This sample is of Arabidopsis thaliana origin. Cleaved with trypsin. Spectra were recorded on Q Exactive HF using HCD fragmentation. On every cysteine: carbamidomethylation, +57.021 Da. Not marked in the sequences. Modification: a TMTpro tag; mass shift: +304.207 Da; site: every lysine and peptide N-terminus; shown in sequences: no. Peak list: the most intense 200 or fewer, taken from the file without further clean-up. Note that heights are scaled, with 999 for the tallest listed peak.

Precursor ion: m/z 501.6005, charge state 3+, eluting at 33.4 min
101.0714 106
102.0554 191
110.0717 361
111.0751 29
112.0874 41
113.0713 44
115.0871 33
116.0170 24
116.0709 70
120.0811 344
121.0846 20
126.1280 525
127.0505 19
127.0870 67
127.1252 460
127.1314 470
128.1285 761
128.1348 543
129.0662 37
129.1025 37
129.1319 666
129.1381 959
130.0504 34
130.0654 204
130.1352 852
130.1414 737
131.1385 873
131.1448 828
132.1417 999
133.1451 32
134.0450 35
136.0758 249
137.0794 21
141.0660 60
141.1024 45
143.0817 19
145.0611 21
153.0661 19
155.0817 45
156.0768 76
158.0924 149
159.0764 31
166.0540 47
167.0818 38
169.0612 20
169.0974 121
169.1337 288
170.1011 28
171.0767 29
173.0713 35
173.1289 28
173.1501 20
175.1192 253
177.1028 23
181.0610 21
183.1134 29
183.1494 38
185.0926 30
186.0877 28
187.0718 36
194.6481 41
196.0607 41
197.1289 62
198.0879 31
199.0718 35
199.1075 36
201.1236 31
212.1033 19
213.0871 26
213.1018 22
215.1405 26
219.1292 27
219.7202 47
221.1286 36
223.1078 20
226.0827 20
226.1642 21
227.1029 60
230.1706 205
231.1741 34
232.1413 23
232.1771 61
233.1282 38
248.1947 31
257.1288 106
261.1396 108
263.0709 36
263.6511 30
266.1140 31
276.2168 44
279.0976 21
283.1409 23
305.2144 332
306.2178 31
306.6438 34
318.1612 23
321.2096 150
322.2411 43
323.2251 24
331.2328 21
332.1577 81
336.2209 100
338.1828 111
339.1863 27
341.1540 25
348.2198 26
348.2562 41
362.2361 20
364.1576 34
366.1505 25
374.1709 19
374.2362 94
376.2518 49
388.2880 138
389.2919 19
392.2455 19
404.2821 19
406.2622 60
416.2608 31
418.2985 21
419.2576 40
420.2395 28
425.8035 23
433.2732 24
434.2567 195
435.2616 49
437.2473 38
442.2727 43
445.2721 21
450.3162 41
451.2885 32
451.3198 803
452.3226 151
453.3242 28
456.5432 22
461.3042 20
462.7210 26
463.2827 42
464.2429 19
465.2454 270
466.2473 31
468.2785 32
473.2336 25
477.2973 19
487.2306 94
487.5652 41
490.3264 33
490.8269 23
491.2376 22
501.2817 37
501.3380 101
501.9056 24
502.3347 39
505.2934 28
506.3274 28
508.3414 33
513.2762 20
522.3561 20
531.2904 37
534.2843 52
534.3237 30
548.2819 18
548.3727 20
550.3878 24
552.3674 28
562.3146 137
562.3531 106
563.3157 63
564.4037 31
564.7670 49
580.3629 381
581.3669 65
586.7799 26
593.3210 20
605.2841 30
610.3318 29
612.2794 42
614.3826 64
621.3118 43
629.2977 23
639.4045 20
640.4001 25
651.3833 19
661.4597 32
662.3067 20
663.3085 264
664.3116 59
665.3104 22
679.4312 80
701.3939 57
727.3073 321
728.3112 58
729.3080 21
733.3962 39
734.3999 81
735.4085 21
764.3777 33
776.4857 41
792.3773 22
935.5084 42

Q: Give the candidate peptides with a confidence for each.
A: CM[Oxidation]DPVEK 99%

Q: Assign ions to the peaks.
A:
- y1, 451.3198
- y1^2, 226.1642
- y2, 580.3629
- y3, 679.4312
- y4, 776.4857
- b1, 465.2454
- b2, 612.2794
- b3, 727.3073
- y2-18, 562.3531
- b2-64, 548.2819
- b3-64, 663.3085
- a1, 437.2473
- immonium E, 102.0554
- cleaved tag, 305.2144
- reporter, 126.1280
- reporter, 127.1252
- reporter, 127.1314
- reporter, 128.1285
- reporter, 128.1348
- reporter, 129.1319
- reporter, 129.1381
- reporter, 130.1352
- reporter, 130.1414
- reporter, 131.1385
- reporter, 131.1448
- reporter, 132.1417
- reporter, 133.1451
- cleaved tag isotope, 306.2178
- y1 isotope, 452.3226
- y1 2nd isotope, 453.3242
- b1 isotope, 466.2473
- y2 isotope, 581.3669
- b3-64 isotope, 664.3116
- b3-64 2nd isotope, 665.3104
- b3 isotope, 728.3112
- b3 2nd isotope, 729.3080

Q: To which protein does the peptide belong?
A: Heat shock 70 kDa protein 5 (HSP70-5, Q9S9N1), residues 318 to 324; the same sequence is also encoded elsewhere (other genes: 1).